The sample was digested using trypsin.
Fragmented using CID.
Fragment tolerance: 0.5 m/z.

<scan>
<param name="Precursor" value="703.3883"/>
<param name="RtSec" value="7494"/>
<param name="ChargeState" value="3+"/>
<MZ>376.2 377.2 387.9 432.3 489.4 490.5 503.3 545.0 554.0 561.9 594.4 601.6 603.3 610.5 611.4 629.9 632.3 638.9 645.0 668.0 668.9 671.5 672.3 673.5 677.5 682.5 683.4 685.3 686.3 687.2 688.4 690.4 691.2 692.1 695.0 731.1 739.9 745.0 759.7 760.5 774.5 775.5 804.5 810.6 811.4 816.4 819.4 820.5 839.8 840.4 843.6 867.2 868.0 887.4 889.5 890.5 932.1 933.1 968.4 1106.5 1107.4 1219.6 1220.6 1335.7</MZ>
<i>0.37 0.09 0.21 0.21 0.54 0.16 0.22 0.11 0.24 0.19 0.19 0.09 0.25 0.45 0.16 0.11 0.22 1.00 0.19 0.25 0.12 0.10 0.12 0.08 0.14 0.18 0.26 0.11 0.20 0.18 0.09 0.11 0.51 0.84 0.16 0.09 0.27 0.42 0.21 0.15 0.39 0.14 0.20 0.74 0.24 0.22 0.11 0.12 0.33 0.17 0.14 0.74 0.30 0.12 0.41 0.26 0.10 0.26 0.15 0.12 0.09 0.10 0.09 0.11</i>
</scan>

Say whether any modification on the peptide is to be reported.
Yes, report a TMT 6/10/11-plex tag on the N-terminus, formylation on S11 and a TMT 6/10/11-plex tag on K16.

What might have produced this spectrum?
  [+229.1629]-VTNGAFTGEIS[+27.9949]PGMIK[+229.1629], 0.90

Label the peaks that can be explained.
376.2 = y1 | 377.2 = y1 iso1 | 387.9 = y5++ | 489.4 = y2 | 490.5 = y2 iso1 | 545.0 = b9-H2O++ | 554.0 = b9++ | 603.3 = y3-NH3 | 610.5 = b10++ | 668.0 = b11++ | 672.3 = b5 | 677.5 = y4 | 745.0 = b13++ | 774.5 = y5 | 775.5 = y5 iso1 | 810.6 = b14++ | 819.4 = b6 | 839.8 = y14++ | 867.2 = b15++ | 889.5 = y6 | 1106.5 = b9 | 1107.4 = b9 iso1 | 1219.6 = b10 | 1220.6 = b10 iso1

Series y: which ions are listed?
y1, y2, y4, y5, y6 and y14.